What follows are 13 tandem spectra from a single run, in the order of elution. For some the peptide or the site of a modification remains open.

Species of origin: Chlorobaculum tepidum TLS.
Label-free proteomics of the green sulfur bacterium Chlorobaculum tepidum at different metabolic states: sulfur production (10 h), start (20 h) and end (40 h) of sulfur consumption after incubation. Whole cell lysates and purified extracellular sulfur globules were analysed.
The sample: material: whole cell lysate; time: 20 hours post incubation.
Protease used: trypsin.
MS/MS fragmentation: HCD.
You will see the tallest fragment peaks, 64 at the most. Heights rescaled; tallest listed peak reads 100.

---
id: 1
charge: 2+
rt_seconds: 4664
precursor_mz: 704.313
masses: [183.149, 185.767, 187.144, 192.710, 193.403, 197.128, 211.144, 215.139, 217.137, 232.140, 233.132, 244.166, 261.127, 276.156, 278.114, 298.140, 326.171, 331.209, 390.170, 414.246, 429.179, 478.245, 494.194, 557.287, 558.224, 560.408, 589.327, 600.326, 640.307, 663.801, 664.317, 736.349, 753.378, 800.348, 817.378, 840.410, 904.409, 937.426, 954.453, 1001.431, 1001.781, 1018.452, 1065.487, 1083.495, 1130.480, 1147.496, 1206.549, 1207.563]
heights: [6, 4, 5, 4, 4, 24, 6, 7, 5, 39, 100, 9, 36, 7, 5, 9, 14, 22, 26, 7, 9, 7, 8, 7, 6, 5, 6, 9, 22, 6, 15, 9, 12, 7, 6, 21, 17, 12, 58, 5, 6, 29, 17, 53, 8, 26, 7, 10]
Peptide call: M(ox)LENSHW(diox)MVGR
Assignment confidence: 60%
Not ruled out: M(ox)LENSHWM(diox)VGR 30%
Peak annotations for the first candidate:
232.140: y2
331.209: y3
817.378: y6
904.409: y7
1018.452: y8
1147.496: y9
261.127: b2
390.170: b3
800.348: y6-17
1001.431: y8-17
197.128: b2-64
326.171: b3-64
233.132: a2

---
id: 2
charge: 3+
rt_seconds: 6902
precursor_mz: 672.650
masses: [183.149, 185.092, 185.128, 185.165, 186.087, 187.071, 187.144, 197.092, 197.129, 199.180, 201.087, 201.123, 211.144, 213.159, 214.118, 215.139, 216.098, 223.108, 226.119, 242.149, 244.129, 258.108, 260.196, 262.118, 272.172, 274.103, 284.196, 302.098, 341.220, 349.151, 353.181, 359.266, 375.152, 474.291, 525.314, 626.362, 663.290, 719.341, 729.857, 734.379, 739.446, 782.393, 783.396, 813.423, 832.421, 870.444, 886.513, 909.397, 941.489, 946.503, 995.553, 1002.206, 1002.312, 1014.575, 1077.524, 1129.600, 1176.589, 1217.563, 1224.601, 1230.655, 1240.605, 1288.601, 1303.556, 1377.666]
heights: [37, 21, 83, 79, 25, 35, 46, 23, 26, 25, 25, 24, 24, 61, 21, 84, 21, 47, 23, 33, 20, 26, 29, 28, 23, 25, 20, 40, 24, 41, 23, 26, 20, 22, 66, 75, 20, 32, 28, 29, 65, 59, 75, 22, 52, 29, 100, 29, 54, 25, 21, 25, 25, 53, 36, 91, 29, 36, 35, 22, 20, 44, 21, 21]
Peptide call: IAEDEGIAM(ox)EAGHW(ox)DLVK
Assignment confidence: 35%
Not ruled out: something else 65%
Peak annotations:
359.266: y3
474.291: y4
813.423: y6
870.444: y7
941.489: y8
1217.563: y10
1288.601: y11
729.857: y13^2
185.128: b2
1224.601: y11-64

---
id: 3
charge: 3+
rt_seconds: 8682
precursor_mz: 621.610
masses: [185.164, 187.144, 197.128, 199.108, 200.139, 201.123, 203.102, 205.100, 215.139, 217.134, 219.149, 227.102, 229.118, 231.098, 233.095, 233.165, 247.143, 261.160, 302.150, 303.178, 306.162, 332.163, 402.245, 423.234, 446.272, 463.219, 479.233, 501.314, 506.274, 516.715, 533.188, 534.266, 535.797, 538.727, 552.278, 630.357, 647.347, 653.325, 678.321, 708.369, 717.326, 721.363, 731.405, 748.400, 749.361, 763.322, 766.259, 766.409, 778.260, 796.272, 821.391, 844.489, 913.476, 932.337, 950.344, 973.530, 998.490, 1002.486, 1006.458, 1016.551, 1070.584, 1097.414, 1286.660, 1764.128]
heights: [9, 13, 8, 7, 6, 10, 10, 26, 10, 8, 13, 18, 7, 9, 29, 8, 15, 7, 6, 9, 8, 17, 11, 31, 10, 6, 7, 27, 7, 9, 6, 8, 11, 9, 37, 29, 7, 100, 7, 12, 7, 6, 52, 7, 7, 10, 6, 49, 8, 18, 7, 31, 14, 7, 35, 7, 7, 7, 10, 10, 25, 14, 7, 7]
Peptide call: AAIGSVEDPGFLTETFR, carrying an iron(III) ion in place of three protons (+52.911 Da) at an undetermined site
Assignment confidence: 40%
Not ruled out: something else 60%
Peak annotations:
423.234: y3
552.278: y4
653.325: y5
766.409: y6
913.476: y7
796.272: b8
950.344: b10
1097.414: b11
534.266: y4-18
748.400: y6-18
778.260: b8-18
932.337: b10-18
302.150: int PGF

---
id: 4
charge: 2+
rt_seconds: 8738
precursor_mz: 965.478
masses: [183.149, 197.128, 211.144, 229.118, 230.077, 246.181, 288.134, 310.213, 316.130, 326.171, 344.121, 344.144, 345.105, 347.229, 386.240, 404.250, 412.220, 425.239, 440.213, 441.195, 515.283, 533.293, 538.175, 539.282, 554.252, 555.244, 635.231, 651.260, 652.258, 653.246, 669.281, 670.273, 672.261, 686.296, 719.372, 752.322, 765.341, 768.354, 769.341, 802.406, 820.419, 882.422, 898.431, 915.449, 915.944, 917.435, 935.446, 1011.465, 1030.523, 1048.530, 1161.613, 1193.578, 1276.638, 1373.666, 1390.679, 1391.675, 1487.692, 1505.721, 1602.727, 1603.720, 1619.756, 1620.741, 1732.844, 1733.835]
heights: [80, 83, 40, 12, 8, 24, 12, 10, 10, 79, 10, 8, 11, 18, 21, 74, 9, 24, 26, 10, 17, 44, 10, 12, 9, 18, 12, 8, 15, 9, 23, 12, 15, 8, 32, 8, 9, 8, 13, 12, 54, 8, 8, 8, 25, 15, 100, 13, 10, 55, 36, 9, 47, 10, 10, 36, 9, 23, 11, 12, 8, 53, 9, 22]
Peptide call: VPLDNN(deam)DLIDTWEGTVK
Assignment confidence: 90%
Not ruled out: VPLDN(deam)NDLIDTWEGTVK 10%
Peak annotations for the first candidate:
246.181: y2
347.229: y3
404.250: y4
533.293: y5
719.372: y6
820.419: y7
935.446: y8
1048.530: y9
1161.613: y10
1276.638: y11
1391.675: y12
1505.721: y13
1620.741: y14
1733.835: y15
915.944: y16^2
197.128: b2
310.213: b3
425.239: b4
539.282: b5
769.341: b7
882.422: b8
386.240: y4-18
515.283: y5-18
802.406: y7-18
917.435: y8-18
1030.523: y9-18
1373.666: y12-18
1487.692: y13-18
1602.727: y14-18
1603.720: y14-17
1193.578: b11-18
183.149: int PL-28
211.144: int PL
229.118: int LD
230.077: int DN
288.134: int TW
316.130: int WE
326.171: int PLD
344.144: int N(deam)DL
345.105: int DNN(deam)
440.213: int PLDN
555.244: int PLDNN(deam)

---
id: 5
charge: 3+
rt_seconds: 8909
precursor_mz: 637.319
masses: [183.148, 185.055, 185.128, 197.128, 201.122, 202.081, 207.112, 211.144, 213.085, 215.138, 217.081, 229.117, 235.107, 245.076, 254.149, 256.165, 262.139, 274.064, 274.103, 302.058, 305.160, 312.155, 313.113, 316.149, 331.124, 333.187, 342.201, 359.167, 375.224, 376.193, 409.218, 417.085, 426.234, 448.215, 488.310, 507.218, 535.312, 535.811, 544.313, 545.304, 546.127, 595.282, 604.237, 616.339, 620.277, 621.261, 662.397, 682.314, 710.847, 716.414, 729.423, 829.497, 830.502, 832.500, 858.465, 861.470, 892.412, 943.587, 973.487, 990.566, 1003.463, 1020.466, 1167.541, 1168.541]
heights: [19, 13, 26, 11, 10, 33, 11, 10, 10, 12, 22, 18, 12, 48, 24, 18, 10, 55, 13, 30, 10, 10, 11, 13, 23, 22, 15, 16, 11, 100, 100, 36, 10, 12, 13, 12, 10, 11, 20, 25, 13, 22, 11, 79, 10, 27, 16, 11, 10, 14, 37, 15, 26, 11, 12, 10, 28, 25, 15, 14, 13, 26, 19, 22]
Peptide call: LAAAYPGVFQN(-nh3)LSFDSAR
Assignment confidence: 35%
Not ruled out: something else 65%
Peak annotations:
333.187: y3
448.215: y4
595.282: y5
682.314: y6
892.412: y8
1020.466: y9
1167.541: y10
710.847: y13^2
185.128: b2
256.165: b3
1168.541: y10 isotope

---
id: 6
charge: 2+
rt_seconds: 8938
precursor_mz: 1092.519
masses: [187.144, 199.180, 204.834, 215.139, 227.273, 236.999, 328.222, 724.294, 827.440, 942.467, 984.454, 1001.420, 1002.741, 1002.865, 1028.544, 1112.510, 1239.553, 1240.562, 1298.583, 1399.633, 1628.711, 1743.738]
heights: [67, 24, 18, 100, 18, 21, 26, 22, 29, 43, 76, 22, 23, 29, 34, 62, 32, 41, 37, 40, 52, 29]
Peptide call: TLLLDGGDTWQGSGTAFW(ox)SR
Assignment confidence: 35%
Not ruled out: something else 65%
Peak annotations:
984.454: y9
1112.510: y10
1298.583: y11
1399.633: y12
1628.711: y15
1743.738: y16
215.139: b2
328.222: b3
187.144: a2

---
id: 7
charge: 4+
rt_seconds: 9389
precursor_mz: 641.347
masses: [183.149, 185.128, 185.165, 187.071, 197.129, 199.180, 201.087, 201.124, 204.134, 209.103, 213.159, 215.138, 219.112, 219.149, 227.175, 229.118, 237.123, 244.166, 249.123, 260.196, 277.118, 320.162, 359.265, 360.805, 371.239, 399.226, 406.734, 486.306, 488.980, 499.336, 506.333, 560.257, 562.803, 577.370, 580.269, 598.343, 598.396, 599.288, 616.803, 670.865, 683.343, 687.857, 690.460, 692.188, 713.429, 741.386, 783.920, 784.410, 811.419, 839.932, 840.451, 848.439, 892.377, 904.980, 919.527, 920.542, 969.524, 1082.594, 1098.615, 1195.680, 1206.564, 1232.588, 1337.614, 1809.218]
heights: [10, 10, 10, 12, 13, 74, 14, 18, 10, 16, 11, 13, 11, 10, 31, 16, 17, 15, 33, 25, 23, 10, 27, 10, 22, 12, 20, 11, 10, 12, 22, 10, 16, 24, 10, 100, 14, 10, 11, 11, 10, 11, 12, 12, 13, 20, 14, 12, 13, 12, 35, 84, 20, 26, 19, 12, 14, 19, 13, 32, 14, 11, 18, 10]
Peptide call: GGM(ox)TVSLSGVEAFLPGSQIDVKPVR picked at isotope +2
Assignment confidence: 90%
Peak annotations:
371.239: y3
499.336: y4
598.396: y5
713.429: y6
1098.615: y10
1195.680: y11
598.343: y11^2
399.226: y11^3

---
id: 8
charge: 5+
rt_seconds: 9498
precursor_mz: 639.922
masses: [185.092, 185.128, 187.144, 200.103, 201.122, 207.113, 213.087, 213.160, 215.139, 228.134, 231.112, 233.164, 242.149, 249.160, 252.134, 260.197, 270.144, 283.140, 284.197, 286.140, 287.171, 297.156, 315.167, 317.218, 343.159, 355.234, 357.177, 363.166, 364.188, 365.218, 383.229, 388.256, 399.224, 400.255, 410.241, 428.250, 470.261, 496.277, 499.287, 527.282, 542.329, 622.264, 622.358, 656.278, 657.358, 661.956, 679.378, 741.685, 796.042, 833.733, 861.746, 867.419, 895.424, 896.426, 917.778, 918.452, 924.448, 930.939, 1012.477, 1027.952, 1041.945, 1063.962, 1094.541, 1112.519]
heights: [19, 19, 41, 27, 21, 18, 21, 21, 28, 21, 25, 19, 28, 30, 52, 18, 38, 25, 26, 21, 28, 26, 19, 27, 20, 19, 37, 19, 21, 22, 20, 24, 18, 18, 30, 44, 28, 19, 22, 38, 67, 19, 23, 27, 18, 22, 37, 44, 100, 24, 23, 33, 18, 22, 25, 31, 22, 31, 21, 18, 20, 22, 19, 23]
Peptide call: LGGSLPATLYAQYAHNTALNSDNNAVLAGLK with a potassium ion in place of a proton (+37.956 Da) (unlocalised)
Assignment confidence: 40%
Not ruled out: something else 60%
Peak annotations:
260.197: y2
317.218: y3
388.256: y4
895.424: y17^2
930.939: y18^2
1012.477: y19^2
741.685: y21^3
796.042: y22^3
833.733: y23^3
867.419: y24^3
228.134: b3
315.167: b4
428.250: b5
297.156: b4-18
410.241: b5-18
679.378: b8-18
287.171: a4
400.255: a5
242.149: int LAG
252.134: int PAT-18
270.144: int PAT
284.197: int AVL
355.234: int AVLA
363.166: int YAQ
383.229: int LPAT

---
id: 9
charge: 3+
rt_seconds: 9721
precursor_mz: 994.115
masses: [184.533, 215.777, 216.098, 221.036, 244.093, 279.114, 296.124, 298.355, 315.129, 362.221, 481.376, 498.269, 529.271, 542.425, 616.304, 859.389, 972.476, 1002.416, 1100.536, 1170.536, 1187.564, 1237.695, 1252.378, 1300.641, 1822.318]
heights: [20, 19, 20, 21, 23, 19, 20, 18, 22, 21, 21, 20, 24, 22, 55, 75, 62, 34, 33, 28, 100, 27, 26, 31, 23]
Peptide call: GFGFVEMPDDAEANEAISQLNESSLN(-nh3)GR
Assignment confidence: 35%
Not ruled out: something else 65%
Peak annotations:
529.271: y5
616.304: y6
859.389: y8
972.476: y9
1100.536: y10
1187.564: y11
1300.641: y12
1170.536: y11-17
216.098: int SQ
244.093: int NE
315.129: int EAN

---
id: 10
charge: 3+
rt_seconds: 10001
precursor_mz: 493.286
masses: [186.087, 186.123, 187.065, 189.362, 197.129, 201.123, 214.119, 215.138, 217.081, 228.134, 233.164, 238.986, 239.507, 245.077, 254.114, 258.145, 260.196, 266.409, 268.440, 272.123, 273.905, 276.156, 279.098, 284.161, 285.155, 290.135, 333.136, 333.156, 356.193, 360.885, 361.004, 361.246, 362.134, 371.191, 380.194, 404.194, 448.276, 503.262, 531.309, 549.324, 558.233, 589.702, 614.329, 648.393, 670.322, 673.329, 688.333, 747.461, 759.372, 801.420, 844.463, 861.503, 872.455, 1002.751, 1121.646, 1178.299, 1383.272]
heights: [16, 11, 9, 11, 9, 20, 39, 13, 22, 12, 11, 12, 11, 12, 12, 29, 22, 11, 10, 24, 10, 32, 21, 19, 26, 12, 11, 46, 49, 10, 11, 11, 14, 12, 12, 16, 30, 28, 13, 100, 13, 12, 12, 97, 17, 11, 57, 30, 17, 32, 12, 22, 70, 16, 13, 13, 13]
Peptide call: AVNAFINVVTSTLK picked at isotope +1
Assignment confidence: 99%
Peak annotations:
260.196: y2
361.246: y3
448.276: y4
549.324: y5
648.393: y6
747.461: y7
861.503: y8
1121.646: y10
285.155: b3
356.193: b4
503.262: b5
531.309: y5-18
272.123: int TST-18
290.135: int TST
333.156: int NAF

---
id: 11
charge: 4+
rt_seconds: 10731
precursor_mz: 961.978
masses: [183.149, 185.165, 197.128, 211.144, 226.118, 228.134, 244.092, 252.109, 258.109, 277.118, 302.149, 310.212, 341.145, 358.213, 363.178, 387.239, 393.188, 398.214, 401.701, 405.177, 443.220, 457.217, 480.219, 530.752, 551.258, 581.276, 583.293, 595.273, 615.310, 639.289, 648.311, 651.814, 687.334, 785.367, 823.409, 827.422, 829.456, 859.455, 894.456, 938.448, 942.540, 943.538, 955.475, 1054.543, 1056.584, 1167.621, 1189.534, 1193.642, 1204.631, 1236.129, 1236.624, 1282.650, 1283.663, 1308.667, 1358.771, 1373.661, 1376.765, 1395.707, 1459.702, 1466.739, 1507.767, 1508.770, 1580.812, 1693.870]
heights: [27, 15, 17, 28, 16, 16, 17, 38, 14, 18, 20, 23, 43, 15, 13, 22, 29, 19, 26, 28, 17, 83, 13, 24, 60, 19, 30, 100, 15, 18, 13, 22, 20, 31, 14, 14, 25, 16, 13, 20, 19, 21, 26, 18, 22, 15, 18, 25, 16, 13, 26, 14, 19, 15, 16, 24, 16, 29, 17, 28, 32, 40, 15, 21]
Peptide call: HNEVAPHQFEIAPIFEQVN(deam)LASDHNLLVMEVM(ox)R
Assignment confidence: 25%
Not ruled out: HNEVAPHQFEIAPIFEQ(deam)VNLASDHNLLVMEVM(ox)R 10%; HNEVAPHQFEIAPIFEQVNLASDHNLLVMEVM(ox)R picked at isotope +1 5%; something else 60%
Peak annotations for the first candidate:
1459.702: y12
1236.624: y21^2
1466.739: y25^2
252.109: b2
480.219: b4
551.258: b5
648.311: b6
785.367: b7
393.188: b7^2
457.217: b8^2
530.752: b9^2
1189.534: b10
595.273: b10^2
651.814: b11^2
1373.661: b12
687.334: b12^2
829.456: y7-64
942.540: y8-64
1056.584: y9-64
1193.642: y10-64
1308.667: y11-64
1395.707: y12-64
358.213: int PIF
363.178: int PHQ
405.177: int QFE
615.310: int PIFEQ
639.289: int PHQFE
943.538: y8-64 isotope

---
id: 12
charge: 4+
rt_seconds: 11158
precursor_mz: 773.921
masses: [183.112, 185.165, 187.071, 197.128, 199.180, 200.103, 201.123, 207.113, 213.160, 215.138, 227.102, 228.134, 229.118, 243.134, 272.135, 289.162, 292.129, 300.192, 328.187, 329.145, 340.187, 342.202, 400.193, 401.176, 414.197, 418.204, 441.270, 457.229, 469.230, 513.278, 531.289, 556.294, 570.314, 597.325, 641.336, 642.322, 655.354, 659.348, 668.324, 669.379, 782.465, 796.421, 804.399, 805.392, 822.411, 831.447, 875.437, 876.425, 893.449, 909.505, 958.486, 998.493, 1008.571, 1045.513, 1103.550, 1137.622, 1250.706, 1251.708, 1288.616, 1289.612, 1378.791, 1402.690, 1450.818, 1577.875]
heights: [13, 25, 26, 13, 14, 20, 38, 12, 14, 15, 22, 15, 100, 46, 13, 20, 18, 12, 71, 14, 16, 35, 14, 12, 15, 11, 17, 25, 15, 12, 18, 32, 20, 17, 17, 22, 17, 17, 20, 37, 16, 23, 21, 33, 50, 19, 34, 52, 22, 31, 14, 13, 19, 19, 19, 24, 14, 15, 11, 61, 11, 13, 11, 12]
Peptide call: none found

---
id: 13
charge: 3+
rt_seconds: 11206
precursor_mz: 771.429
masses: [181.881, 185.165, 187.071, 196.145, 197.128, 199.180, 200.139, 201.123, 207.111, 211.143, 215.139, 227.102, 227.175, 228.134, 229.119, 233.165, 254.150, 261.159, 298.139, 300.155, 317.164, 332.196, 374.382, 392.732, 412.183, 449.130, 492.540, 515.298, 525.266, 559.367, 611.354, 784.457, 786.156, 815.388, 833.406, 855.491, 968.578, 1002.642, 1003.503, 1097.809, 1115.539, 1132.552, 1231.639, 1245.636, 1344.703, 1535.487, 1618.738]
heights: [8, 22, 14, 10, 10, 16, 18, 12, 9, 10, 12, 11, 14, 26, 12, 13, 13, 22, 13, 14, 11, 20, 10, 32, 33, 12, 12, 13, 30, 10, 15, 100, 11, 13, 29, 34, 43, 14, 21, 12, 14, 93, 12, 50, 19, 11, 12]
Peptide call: no peptide assigned